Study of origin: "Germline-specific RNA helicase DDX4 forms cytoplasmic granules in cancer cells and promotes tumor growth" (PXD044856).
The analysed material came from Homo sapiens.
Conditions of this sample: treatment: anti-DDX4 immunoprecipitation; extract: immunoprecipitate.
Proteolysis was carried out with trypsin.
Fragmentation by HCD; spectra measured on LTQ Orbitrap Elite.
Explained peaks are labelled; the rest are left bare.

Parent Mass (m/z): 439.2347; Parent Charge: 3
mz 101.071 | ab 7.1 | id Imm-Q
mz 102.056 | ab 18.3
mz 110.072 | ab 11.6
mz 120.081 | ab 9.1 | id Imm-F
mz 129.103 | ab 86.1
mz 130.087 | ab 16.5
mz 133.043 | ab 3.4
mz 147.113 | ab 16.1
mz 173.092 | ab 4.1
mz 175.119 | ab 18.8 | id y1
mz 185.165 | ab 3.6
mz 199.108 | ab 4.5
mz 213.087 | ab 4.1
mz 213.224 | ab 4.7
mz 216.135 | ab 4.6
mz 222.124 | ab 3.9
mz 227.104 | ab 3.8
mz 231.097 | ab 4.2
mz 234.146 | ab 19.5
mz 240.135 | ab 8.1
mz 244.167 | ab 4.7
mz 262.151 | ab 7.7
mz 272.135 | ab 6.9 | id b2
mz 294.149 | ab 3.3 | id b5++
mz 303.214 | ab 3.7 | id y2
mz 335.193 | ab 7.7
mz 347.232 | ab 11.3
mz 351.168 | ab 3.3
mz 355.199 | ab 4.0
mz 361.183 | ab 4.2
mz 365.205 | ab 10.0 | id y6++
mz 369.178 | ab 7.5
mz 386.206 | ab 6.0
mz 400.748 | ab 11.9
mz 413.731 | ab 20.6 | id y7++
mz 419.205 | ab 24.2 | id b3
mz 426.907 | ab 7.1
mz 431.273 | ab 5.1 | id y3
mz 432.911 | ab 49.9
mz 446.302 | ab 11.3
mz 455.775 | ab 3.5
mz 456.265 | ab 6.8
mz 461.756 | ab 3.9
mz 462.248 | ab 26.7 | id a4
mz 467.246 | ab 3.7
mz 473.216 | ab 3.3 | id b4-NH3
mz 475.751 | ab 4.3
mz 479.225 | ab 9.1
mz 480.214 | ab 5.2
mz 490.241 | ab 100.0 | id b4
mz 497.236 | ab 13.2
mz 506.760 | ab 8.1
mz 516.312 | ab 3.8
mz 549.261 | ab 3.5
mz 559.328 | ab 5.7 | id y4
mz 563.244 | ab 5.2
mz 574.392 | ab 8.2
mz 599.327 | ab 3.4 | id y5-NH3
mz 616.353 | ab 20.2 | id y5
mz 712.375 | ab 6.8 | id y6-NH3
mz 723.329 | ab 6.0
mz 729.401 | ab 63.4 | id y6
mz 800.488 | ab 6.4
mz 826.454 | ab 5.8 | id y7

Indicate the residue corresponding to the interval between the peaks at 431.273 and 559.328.
The observed gap, 128.055, agrees with the residue mass of glutamine (Q), 128.059.

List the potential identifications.
RDFAPP[+15.9949]GQQKR (0.90)

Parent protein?
Voltage-gated monoatomic cation channel TMEM109 (TMEM109, Q9BVC6), residues 37 to 47.

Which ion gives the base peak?
The identity of the m/z 490.241 peak is b4: the first 4 residues (RDFA), charge 1+.

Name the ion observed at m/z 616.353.
Peak at m/z 616.353, assigned y5: the last 5 residues (GQQKR), charge 1+.

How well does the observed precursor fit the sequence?
The calculated value is m/z 439.2337, and the resulting error is +2.3 ppm.